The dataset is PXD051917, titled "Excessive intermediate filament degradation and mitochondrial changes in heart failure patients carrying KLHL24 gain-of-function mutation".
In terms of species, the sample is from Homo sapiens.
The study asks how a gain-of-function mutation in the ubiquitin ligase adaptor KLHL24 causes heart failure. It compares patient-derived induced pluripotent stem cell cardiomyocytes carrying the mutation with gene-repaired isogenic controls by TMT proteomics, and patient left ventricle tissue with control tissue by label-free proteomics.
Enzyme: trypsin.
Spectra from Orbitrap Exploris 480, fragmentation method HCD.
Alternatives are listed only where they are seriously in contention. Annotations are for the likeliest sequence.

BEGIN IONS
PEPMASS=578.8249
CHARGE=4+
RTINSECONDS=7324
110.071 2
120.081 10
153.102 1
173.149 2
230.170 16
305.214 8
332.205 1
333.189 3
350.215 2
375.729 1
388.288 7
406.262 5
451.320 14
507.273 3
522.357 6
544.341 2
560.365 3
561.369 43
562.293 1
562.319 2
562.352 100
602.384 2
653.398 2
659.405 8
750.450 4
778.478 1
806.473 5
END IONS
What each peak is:
451.320: y1
522.357: y2
653.398: y3
750.450: y4
375.729: y4^2+
406.262: b1
602.384: b3
659.405: b4
806.473: b5
778.478: a5
120.081: immonium F
305.214: whole tag
Matches:
1) [TMTpro]-TPVGFIGLGNMGNPMAK[TMTpro] [0.99]
Modifications: a TMTpro tag on the N-terminus and a TMTpro tag on K17
Chemical formula: C91[13C]14H172N22[15N]4O27S2
Theoretical neutral mass: 2311.2678 Da
Backbone bonds with an ion: 8 of 16
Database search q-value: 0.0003
Organism: Homo sapiens
Neutral mass: 2311.270 Da
Order taken from the database: P2-V3, I6-N13